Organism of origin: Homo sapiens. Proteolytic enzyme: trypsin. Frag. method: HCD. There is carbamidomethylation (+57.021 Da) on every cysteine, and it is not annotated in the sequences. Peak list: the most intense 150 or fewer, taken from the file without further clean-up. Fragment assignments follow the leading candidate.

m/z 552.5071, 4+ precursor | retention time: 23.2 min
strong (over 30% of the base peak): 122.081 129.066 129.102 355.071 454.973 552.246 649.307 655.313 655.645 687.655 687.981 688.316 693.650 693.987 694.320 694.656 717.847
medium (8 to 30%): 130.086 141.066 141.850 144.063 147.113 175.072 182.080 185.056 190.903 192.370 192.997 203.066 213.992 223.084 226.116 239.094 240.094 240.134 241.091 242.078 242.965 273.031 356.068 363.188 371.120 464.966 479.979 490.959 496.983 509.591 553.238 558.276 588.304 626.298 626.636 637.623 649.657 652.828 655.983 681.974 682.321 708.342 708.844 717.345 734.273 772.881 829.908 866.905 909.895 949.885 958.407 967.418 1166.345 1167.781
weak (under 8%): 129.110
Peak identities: 147.113 y1 +K, 363.188 y3 +TD, 588.304 y10++, 652.828 y11++ +E, 717.345 y12++ +E, 626.298 y16+++, 655.313 y17+++ +S, 693.650 y18+++ +D, 129.066 b2 +GA, 129.102 y1-H2O, 130.086 y1-NH3, 708.342 y12-H2O++, 708.844 y12-NH3++, 772.881 y13-NH3++, 626.636 y16+++ 13C, 655.645 y17+++ 13C, 655.983 y17+++ 13C2, 693.987 y18+++ 13C, 694.320 y18+++ 13C2, 694.656 y18+++ 13C3
Best candidate: GADSGEEKEEGINREDKTDK - probable
Modifications: none | Monoisotopic mass: 2205.9986 Da | Matched intensity: 40% | Protein match: Protein PBDC1 (PBDC1, Q9BVG4) | Location: 194-213 | Residues whose order the peaks leave open: G1-A2, G5-K8, G11-K17, T18-D19